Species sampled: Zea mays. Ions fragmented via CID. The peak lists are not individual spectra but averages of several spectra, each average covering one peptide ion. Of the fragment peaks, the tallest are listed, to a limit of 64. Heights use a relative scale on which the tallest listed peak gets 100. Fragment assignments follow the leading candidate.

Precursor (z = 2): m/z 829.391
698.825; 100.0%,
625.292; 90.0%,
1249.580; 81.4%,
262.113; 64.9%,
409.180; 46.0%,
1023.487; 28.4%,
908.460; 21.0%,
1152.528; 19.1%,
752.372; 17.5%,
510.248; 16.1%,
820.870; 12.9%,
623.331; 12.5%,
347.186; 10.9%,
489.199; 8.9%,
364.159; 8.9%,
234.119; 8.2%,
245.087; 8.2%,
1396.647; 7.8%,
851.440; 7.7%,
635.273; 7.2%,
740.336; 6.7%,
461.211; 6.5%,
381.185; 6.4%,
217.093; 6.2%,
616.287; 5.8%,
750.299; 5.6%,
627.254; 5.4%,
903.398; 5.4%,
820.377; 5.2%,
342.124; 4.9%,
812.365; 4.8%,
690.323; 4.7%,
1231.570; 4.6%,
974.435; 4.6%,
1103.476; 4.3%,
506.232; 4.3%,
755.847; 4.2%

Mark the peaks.
698.825,y12 2+
625.292,y11 2+
1249.580,y11
262.113,b2
409.180,b3
1023.487,y9
908.460,y8
1152.528,y10
752.372,y6
510.248,y4
820.870,parent-NH3 2+
623.331,y5
347.186,y3
489.199,FPEN[Deamidated] internal
234.119,a2
245.087,b2-NH3
1396.647,y12
851.440,y7
635.273,b5
381.185,a3
616.287,y11-H2O 2+
750.299,b6
627.254,PEN[Deamidated]GVE internal
820.377,parent-H2O 2+
342.124,PEN[Deamidated] internal
1231.570,y11-H2O
506.232,b4
755.847,y13 2+

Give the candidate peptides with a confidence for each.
{"FNFPEN[Deamidated]GVELYAEK": "confident, 99%"}

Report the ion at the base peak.
mz=698.825; ion=y12 2+; description=the last 12 residues (FPENGVELYAEK), charge 2+

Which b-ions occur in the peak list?
b2, b3, b4, b5 and b6.

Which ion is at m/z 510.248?
What appears at m/z 510.248 is y4, namely the last 4 residues (YAEK), charge 1+.

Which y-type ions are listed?
y3, y4, y5, y6, y7, y8, y9, y10, y11, y12 and y13.